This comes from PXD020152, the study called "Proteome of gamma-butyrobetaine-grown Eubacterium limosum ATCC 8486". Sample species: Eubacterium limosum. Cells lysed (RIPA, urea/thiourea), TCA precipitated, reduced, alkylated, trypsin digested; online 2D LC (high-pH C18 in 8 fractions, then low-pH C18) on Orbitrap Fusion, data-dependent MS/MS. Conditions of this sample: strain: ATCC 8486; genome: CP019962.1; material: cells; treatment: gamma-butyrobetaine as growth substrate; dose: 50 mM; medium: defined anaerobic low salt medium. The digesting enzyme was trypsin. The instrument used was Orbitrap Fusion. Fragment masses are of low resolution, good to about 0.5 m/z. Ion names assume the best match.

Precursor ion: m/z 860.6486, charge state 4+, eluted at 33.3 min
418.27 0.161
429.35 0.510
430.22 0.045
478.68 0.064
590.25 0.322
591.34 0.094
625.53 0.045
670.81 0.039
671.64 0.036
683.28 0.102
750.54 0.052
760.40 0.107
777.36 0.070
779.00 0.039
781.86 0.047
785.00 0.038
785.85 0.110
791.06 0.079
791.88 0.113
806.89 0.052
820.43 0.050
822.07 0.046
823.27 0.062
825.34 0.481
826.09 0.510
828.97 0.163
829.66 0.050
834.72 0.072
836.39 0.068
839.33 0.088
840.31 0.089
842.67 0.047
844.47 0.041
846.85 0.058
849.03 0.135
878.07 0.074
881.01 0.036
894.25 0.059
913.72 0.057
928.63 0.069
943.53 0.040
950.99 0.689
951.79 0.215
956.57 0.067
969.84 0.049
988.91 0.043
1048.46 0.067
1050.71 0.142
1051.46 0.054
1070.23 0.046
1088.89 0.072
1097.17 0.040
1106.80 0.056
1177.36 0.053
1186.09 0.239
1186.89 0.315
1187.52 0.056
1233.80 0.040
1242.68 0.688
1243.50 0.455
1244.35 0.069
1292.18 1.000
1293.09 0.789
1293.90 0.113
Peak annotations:
1292.18 → b22++
950.99 → b25+++
1242.68 → b21++
429.35 → y9++
590.25 → y6
1186.89 → y22++
1186.09 → b20++
828.97 → b21+++
418.27 → y4
1050.71 → y20++
791.88 → y22+++
760.40 → y8
591.34 → y6 13C
840.31 → y9-NH3
839.33 → y9-H2O
878.07 → b15++
928.63 → y18++
836.39 → b7
956.57 → y10
Ranked matches:
1. HPEVPIYC(cam)AC(cam)IDEGLNDHSYIVPGLGDAGDR, probable
Error: +1.3 ppm; Intensity explained: 51%; Bonds covered: 11 of 30; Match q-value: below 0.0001; Protein match: Uracil phosphoribosyltransferase (upp, A0AAC9QXS5); Position in protein: 174-204; Observed mass: 3438.565 Da